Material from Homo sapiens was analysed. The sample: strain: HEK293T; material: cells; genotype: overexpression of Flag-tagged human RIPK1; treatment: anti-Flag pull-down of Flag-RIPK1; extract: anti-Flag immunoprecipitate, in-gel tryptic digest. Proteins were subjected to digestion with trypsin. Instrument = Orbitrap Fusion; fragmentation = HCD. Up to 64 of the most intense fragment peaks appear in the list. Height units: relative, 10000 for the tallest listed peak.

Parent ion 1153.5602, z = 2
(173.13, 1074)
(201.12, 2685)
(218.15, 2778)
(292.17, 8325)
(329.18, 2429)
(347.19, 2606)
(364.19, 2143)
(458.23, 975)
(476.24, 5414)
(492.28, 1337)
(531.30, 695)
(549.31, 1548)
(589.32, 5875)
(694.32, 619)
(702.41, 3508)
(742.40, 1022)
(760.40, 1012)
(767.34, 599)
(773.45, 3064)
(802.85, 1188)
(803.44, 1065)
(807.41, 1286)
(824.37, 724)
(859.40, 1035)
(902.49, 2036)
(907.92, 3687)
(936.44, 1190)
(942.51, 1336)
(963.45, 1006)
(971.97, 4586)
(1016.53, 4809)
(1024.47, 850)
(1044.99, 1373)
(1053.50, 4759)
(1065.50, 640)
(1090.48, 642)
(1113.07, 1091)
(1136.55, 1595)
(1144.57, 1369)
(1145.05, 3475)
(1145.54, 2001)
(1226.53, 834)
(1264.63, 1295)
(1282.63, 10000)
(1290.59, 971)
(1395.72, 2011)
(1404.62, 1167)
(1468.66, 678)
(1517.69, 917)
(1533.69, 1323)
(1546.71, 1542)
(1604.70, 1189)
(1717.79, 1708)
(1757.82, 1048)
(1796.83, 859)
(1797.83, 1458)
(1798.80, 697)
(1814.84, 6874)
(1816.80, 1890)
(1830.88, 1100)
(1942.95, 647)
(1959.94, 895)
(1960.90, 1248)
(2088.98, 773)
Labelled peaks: 173.13 -> a2; 201.12 -> b2; 218.15 -> y2; 292.17 -> int(YK); 329.18 -> y3-H2O; 347.19 -> y3; 364.19 -> b3; 458.23 -> y4-H2O; 476.24 -> y4; 492.28 -> b4; 531.30 -> b5-H2O; 549.31 -> b5; 589.32 -> y5; 702.41 -> y6; 742.40 -> b7-H2O; 760.40 -> b7; 767.34 -> b13 2+; 773.45 -> y7; 802.85 -> b14 2+; 859.40 -> b15 2+; 902.49 -> y8; 907.92 -> y16 2+; 963.45 -> y17-NH3 2+; 971.97 -> y17 2+; 1016.53 -> y9; 1024.47 -> b9; 1044.99 -> b18 2+; 1053.50 -> y18 2+; 1136.55 -> y10-NH3; 1144.57 -> parent-H2O 2+; 1145.05 -> parent-NH3 2+; 1264.63 -> y11-H2O; 1282.63 -> y11; 1290.59 -> b11; 1395.72 -> y12; 1404.62 -> b12; 1533.69 -> b13; 1546.71 -> y13; 1604.70 -> b14; 1717.79 -> b15; 1757.82 -> y15; 1796.83 -> y16-H2O; 1797.83 -> y16-NH3; 1814.84 -> y16; 1830.88 -> b16; 1942.95 -> y17; 1959.94 -> b17; 2088.98 -> b18
Candidates:
1. TVYKGPNC(+47.98)IEHNEALLEEAK (strong, 90%)
Modified residues: trioxidation on C8
Theoretical neutral mass: 2305.0896 Da
Precursor error: +7.0 ppm
Matched intensity: 87%
Backbone bonds with an ion: 15 of 19
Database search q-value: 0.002